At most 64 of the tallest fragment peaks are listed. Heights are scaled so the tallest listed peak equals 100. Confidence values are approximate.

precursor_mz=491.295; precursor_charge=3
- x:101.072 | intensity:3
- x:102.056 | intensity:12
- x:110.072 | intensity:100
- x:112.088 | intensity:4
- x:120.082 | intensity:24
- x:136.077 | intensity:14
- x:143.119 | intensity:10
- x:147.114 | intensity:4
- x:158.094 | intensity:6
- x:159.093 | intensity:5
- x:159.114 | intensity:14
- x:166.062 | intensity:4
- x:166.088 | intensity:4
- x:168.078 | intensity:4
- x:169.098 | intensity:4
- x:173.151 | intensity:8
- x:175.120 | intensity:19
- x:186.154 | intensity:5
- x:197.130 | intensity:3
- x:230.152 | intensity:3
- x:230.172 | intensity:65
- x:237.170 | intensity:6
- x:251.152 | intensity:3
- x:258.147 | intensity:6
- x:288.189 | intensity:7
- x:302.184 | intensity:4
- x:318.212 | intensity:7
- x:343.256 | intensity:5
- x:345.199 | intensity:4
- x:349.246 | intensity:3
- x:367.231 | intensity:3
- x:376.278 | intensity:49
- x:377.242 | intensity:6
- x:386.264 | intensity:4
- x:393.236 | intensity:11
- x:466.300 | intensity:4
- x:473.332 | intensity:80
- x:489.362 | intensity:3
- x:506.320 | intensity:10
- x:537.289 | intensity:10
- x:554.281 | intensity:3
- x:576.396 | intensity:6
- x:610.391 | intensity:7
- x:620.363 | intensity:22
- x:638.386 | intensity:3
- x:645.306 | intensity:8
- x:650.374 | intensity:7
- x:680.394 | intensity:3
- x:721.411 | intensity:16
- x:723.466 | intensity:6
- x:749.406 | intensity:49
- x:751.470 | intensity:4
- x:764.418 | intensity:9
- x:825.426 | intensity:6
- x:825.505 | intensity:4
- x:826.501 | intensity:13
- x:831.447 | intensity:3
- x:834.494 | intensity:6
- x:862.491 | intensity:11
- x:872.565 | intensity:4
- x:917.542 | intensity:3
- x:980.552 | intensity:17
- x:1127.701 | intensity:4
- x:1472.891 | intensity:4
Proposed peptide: (+229.16)-YLNEIHPK(+229.16)
Confidence in the match: 0.99
PTMs: a TMT 6/10/11-plex tag on the N-terminus and a TMT 6/10/11-plex tag on K8
Elemental formula: C63[13C]8H112N14[15N]2O17
Peptide ends: one end was not made by the enzyme
Residues the ladder does not order: none
What each peak is: {"immonium H": 110.072, "y2+": 473.332, "intact tag": 230.172, "y1+": 376.278, "b4+": 749.406, "b3+": 620.363, "a4+": 721.411, "immonium Y": 136.077, "immonium E": 102.056, "b5+": 862.491, "b1+": 393.236, "b2+": 506.320, "y3+": 610.391, "a5+": 834.494, "y2++": 237.170, "internal-IH": 251.152}

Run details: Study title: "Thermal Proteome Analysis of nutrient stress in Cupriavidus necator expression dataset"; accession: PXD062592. Species of origin: Cupriavidus necator H16. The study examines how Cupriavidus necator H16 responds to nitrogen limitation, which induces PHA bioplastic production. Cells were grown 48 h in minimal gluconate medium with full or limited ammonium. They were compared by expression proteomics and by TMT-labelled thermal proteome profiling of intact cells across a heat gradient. Sample details: strain: H16; material: cells. Enzymatic digestion was performed using trypsin. MS/MS acquired on Q Exactive. Note that fragments of known charge are reported as if singly charged.